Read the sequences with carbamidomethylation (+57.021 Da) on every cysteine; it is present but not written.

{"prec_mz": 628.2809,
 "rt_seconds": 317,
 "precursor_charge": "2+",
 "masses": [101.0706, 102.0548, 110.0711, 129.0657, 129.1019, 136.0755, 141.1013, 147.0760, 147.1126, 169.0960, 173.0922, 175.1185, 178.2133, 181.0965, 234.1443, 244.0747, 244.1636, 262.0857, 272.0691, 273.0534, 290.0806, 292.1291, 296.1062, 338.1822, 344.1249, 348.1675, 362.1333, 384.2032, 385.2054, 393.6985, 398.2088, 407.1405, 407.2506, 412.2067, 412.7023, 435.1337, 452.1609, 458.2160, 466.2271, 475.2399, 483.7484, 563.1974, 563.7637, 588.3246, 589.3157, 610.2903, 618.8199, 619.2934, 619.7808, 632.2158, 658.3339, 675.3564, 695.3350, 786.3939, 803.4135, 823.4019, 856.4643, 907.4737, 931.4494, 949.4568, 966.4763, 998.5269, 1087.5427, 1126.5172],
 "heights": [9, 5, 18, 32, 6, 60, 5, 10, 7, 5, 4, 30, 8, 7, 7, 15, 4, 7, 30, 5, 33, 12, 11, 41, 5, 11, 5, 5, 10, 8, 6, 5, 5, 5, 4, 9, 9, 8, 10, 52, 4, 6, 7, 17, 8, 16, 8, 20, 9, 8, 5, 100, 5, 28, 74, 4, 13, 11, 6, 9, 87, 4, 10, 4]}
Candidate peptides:
1. ECYQSLHYR (prob. 99%)
Modifications: only the fixed ones
Molecular formula: C54H78N16O17S
Monoisotopic mass: 1254.5452 Da
Intensity explained: 68%
Cleavages seen: 8 of 8
Measured neutral mass: 1254.547 Da
Order not fixed by the main ion series: none
Identified fragments:
175.1185  y1
338.1822  y2
475.2399  y3
588.3246  y4
675.3564  y5
803.4135  y6
966.4763  y7
483.7484  y7++
1126.5172  y8
563.7637  y8++
290.0806  b2
458.2160  y3-NH3
658.3339  y5-NH3
786.3939  y6-NH3
393.6985  y6-NH3++
949.4568  y7-NH3
272.0691  b2-H2O
435.1337  b3-H2O
563.1974  b4-H2O
102.0548  a1
262.0857  a2
292.1291  YQ internal
452.1609  CYQ internal
101.0706  imm. Q
110.0711  imm. H
136.0755  imm. Y

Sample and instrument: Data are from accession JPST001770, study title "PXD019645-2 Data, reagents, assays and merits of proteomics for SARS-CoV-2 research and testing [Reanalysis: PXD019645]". Digestion of the proteins employed trypsin. Acquisition instrument: Orbitrap Fusion Lumos.